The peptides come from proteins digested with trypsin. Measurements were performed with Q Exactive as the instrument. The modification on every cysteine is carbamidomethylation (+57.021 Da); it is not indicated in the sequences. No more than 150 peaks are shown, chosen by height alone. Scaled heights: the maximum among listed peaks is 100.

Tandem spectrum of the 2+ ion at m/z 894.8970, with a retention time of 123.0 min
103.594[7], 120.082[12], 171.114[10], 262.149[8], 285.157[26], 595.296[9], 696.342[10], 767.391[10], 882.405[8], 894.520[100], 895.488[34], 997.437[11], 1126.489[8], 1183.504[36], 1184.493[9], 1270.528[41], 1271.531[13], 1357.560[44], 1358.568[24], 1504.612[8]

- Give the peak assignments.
  y2 +SR at 262.149, y4 +FW at 595.296, y5 +T at 696.342, y6 +A at 767.391, y7 +D at 882.405, y8 +D at 997.437, y9 +E at 1126.489, y10 +G at 1183.504, y11 +S at 1270.528, y12 +S at 1357.560, y13 +F at 1504.612, b2 +VA at 171.114, b3 +N at 285.157, imm F at 120.082, y11 M+1 at 1271.531, y12 M+1 at 1358.568

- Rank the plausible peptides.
  VANFSSGEDDATFWSR
Posterior probability: 99%
Not ruled out: none in contention

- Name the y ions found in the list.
  y2, y4, y5, y6, y7, y8, y9, y10, y11, y12 and y13.